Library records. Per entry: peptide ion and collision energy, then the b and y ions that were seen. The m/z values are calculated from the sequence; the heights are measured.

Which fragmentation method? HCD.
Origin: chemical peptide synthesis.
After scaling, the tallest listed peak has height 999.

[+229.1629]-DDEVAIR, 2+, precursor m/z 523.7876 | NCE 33
```
175.119 ... 999 <y(1)>
759.372 ... 979 <b(5)>
460.224 ... 579 <b(2)>
587.351 ... 500 <y(5)>
589.267 ... 460 <b(3)>
688.335 ... 430 <b(4)>
872.456 ... 410 <b(6)>
458.309 ... 350 <y(4)>
702.378 ... 250 <y(6)>
345.197 ... 180 <b(1)>
359.240 ... 60 <y(3)>
288.203 ... 40 <y(2)>
```

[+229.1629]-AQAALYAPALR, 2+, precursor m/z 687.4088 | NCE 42
```
571.340 ... 999 <b(4)>
175.119 ... 949 <y(1)>
684.424 ... 839 <b(5)>
301.207 ... 599 <b(1)>
500.303 ... 539 <b(3)>
429.266 ... 529 <b(2)>
456.293 ... 330 <y(4)>
847.488 ... 260 <b(6)>
527.330 ... 160 <y(5)>
918.525 ... 150 <b(7)>
690.393 ... 120 <y(6)>
945.552 ... 100 <y(9)>
874.515 ... 90 <y(8)>
288.203 ... 80 <y(2)>
803.477 ... 70 <y(7)>
1073.610 ... 70 <y(10)>
359.240 ... 30 <y(3)>
```

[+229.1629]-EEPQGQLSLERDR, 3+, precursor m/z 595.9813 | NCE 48
```
488.255 ... 999 <b(2)>
175.119 ... 490 <y(1)>
359.213 ... 470 <b(1)>
290.146 ... 120 <y(2)>
713.367 ... 110 <b(4)>
585.308 ... 100 <b(3)>
770.388 ... 90 <b(5)>
223.627 ... 60 <y(3)(2+)>
714.365 ... 60 <y(12)(2+)>
898.447 ... 40 <b(6)>
649.844 ... 30 <y(11)(2+)>
388.206 ... 20 <y(6)(2+)>
775.406 ... 20 <y(6)>
344.690 ... 10 <y(5)(2+)>
444.749 ... 10 <y(7)(2+)>
446.247 ... 10 <y(3)>
537.289 ... 10 <y(9)(2+)>
575.290 ... 10 <y(4)>
```

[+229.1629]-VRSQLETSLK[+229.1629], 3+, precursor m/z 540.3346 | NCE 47
```
376.276 ... 999 <y(1)>
576.392 ... 280 <y(3)>
489.360 ... 250 <y(2)>
572.372 ... 250 <b(3)>
329.239 ... 180 <b(1)>
677.440 ... 180 <y(4)>
471.782 ... 170 <b(6)(2+)>
565.822 ... 110 <b(8)(2+)>
700.430 ... 100 <b(4)>
243.174 ... 90 <b(2)(2+)>
350.719 ... 90 <b(4)(2+)>
806.482 ... 90 <y(5)>
522.306 ... 70 <b(7)(2+)>
942.557 ... 70 <b(6)>
286.690 ... 50 <b(3)(2+)>
919.566 ... 50 <y(6)>
1130.637 ... 40 <b(8)>
```

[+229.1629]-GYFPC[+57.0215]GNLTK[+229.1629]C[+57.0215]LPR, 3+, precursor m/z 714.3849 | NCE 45
```
450.255 ... 999 <b(2)>
597.323 ... 999 <b(3)>
287.192 ... 639 <b(1)>
175.119 ... 400 <y(1)>
272.172 ... 300 <y(2)>
1025.471 ... 140 <b(7)>
545.286 ... 120 <y(4)>
385.256 ... 110 <y(3)>
772.916 ... 80 <y(11)(2+)>
1003.592 ... 80 <y(6)>
1544.824 ... 80 <y(11)>
846.450 ... 70 <y(12)(2+)>
854.407 ... 70 <b(5)>
911.428 ... 60 <b(6)>
902.544 ... 50 <y(5)>
1239.603 ... 50 <b(9)>
1287.740 ... 50 <y(9)>
1447.771 ... 50 <y(10)>
798.934 ... 30 <b(10)(2+)>
1230.719 ... 30 <y(8)>
451.776 ... 20 <y(5)(2+)>
1116.676 ... 20 <y(7)>
```

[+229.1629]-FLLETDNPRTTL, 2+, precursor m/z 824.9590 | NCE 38
```
701.394 ... 999 <y(6)>
377.239 ... 919 <b(1)>
490.323 ... 649 <b(2)>
948.524 ... 509 <b(6)>
587.351 ... 380 <y(5)>
603.407 ... 350 <b(3)>
732.449 ... 310 <b(4)>
1159.595 ... 230 <y(10)>
1062.567 ... 220 <b(7)>
1046.511 ... 180 <y(9)>
1272.679 ... 180 <y(11)>
917.469 ... 170 <y(8)>
658.364 ... 160 <b(9)(2+)>
833.497 ... 70 <b(5)>
233.150 ... 60 <y(2)>
759.412 ... 50 <b(11)(2+)>
708.888 ... 30 <b(10)(2+)>
132.102 ... 20 <y(1)>
334.197 ... 20 <y(3)>
```

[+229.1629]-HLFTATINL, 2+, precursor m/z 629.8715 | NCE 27
```
450.761 ... 999 <b(6)(2+)>
246.145 ... 859 <y(2)>
900.514 ... 558 <b(6)>
564.324 ... 465 <b(8)(2+)>
799.466 ... 349 <b(5)>
1013.598 ... 349 <b(7)>
400.237 ... 279 <b(5)(2+)>
627.382 ... 256 <b(3)>
359.229 ... 163 <y(3)>
728.429 ... 163 <b(4)>
364.718 ... 139 <b(4)(2+)>
480.313 ... 139 <b(2)>
507.303 ... 116 <b(7)(2+)>
367.229 ... 70 <b(1)>
132.102 ... 46 <y(1)>
460.277 ... 46 <y(4)>
1127.641 ... 46 <b(8)>
```

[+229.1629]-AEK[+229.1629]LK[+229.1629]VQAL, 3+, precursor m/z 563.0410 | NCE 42
```
301.207 ... 999 <b(1)>
430.250 ... 958 <b(2)>
787.508 ... 714 <b(3)>
450.808 ... 591 <y(6)(2+)>
394.266 ... 571 <y(5)(2+)>
132.102 ... 551 <y(1)>
629.437 ... 551 <y(7)(2+)>
900.592 ... 326 <b(4)>
678.963 ... 224 <b(6)(2+)>
693.958 ... 224 <y(8)(2+)>
203.139 ... 184 <y(2)>
742.992 ... 122 <b(7)(2+)>
331.198 ... 102 <y(3)>
```

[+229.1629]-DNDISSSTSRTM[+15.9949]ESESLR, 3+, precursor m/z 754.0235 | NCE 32
```
574.267 ... 999 <b(3)>
175.119 ... 666 <y(1)>
375.235 ... 666 <y(3)>
843.902 ... 333 <y(15)(2+)>
```

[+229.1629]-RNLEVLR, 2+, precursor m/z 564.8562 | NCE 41
```
175.119 ... 999 <y(1)>
371.724 ... 370 <b(4)(2+)>
742.441 ... 360 <b(4)>
743.441 ... 270 <y(6)>
387.271 ... 220 <y(3)>
841.509 ... 170 <b(5)>
477.800 ... 140 <b(6)(2+)>
386.271 ... 120 <b(1)>
421.258 ... 110 <b(5)(2+)>
629.398 ... 90 <y(5)>
372.224 ... 70 <y(6)(2+)>
288.203 ... 40 <y(2)>
500.314 ... 30 <b(2)>
613.398 ... 20 <b(3)>
```

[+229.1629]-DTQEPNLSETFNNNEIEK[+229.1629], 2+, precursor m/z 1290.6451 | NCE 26
```
703.346 ... 999 <b(4)>
376.276 ... 370 <y(1)>
345.197 ... 240 <b(1)>
505.318 ... 230 <y(2)>
1027.526 ... 190 <b(7)>
574.303 ... 180 <b(3)>
618.402 ... 170 <y(3)>
1337.690 ... 120 <y(9)>
939.476 ... 100 <y(14)(2+)>
1243.600 ... 100 <b(9)>
1089.574 ... 90 <y(7)>
914.442 ... 80 <b(6)>
975.531 ... 80 <y(6)>
446.245 ... 70 <b(2)>
747.445 ... 70 <y(4)>
1114.558 ... 70 <b(8)>
1236.642 ... 70 <y(8)>
1877.944 ... 70 <y(14)>
861.488 ... 60 <y(5)>
1466.732 ... 50 <y(10)>
1553.765 ... 50 <y(11)>
1491.716 ... 40 <b(11)>
```